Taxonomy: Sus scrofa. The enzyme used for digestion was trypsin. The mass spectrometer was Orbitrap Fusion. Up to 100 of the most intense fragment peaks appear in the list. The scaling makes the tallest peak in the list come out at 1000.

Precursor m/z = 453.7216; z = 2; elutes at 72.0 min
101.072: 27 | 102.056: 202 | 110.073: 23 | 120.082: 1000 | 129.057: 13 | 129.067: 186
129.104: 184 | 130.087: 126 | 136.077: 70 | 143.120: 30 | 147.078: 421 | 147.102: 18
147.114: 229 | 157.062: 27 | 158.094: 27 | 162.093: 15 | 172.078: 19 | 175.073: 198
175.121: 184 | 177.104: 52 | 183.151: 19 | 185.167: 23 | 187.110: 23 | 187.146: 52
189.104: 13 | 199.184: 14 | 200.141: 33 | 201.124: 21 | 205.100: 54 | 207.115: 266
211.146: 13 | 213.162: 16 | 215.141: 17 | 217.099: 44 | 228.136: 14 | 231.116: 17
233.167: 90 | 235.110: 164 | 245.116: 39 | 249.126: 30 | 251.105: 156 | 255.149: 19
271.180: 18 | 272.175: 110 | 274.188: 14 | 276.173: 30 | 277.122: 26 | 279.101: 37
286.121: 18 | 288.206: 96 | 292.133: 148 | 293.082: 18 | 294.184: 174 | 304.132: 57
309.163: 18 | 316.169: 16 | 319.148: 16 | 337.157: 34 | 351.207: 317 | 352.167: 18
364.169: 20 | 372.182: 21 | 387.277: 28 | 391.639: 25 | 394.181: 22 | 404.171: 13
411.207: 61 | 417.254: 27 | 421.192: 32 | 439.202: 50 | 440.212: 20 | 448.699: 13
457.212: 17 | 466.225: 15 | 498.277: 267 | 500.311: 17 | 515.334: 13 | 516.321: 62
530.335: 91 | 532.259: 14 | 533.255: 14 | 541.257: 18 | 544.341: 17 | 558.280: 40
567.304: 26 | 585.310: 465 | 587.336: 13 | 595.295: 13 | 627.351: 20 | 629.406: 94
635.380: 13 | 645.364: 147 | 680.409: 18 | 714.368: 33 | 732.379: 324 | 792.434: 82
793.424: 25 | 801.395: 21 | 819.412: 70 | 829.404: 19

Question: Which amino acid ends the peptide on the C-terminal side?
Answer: Lysine (K)

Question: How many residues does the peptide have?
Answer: Peptide length = 8 residues.

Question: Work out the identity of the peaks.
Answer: y1 +K at 147.11; y2 +F at 294.18; y3 +G at 351.21; y4 +F at 498.28; y5 +S at 585.31; y6 +F at 732.38; y7 +S at 819.41; b2 +SS at 175.07; y1-H2O at 129.10; y1-NH3 at 130.09; y2-H2O at 276.17; y5-H2O at 567.30; y6-H2O at 714.37; y7-H2O at 801.40; b2-H2O at 157.06; b3-H2O at 304.13; a2 at 147.08; int(FG-CO) at 177.10; int(FG) at 205.10; int(SF-CO) at 207.12; int(SF-H2O) at 217.10; int(SF) at 235.11; int(SFG) at 292.13; int(FGF) at 352.17; int(FSFG) at 439.20; Imm-F at 120.08

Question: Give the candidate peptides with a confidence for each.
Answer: {"SSFSFGFK": "almost certain, 99%"}
Probable co-eluting peptide: LFEELVR (2+), giving y1 at 175.12; y2 at 274.19; y3 at 387.28; y4 at 516.32; y5 at 645.36; y6 at 792.43